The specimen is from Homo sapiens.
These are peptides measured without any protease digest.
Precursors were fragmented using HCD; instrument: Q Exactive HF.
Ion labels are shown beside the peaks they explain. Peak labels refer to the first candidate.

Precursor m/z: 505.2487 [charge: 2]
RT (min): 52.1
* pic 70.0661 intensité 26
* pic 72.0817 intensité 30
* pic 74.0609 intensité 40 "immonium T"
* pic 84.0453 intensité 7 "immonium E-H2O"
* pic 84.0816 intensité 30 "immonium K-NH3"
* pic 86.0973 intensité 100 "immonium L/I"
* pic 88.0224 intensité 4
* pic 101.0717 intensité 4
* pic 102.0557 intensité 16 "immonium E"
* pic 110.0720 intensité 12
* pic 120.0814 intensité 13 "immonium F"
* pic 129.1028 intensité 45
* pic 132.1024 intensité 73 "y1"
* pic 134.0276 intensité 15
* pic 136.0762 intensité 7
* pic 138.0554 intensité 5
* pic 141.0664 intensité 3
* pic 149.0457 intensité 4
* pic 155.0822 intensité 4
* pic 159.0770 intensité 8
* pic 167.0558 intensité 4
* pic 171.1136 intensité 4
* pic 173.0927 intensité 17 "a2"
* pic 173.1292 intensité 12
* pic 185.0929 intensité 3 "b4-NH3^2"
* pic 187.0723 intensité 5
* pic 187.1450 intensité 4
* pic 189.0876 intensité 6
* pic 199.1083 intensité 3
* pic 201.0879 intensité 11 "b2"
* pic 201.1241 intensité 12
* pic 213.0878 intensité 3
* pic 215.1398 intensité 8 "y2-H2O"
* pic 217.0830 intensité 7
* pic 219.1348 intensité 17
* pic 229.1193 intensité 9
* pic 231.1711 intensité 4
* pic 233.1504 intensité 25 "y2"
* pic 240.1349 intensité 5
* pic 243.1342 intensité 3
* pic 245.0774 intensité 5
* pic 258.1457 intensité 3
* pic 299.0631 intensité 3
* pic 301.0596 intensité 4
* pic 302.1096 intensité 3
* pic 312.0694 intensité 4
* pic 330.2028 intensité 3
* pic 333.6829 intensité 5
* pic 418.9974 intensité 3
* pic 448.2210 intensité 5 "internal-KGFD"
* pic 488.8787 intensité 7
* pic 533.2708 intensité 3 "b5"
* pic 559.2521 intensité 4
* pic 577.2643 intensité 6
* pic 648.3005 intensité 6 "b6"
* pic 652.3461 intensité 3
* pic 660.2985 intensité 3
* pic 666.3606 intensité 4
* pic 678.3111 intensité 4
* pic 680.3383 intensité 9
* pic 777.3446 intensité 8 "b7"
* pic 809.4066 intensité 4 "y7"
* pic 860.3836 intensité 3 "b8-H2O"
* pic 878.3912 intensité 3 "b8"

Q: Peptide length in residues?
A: 9 amino acid residues.

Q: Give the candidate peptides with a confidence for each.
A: AEKGFDETL
Assignment confidence: firm, 99%

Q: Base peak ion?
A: Ion immonium L/I is the peak at m/z 86.0973: the immonium ion of leucine or isoleucine.

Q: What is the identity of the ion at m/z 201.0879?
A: Ion: b2. m/z: 201.0879. Corresponds to the first 2 residues (AE), charge 1+.

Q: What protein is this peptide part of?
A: Serine/threonine-protein kinase mTOR (MTOR, P42345), residues 241 to 249.